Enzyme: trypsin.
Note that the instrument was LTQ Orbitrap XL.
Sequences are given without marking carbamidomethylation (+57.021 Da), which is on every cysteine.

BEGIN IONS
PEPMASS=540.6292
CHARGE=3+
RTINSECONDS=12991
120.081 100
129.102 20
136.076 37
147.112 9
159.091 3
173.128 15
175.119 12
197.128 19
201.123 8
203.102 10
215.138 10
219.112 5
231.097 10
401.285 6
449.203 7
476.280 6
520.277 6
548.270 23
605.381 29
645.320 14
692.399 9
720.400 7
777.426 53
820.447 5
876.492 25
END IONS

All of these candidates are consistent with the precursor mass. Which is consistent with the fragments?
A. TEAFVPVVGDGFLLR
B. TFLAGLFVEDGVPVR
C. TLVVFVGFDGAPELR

TEAFVPVVGDGFLLR, option A. The b and y ion matches total 10 for A, 1 for B and 2 for C.

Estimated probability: 99%
Annotation: 120.08 (immonium F), 175.12 (y1), 197.13 (internal VP), 203.10 (a2), 219.11 (internal AF), 231.10 (b2), 401.29 (y3), 449.20 (b4), 520.28 (a5), 548.27 (b5), 605.38 (y5), 645.32 (b6), 720.40 (y6), 777.43 (y7), 876.49 (y8)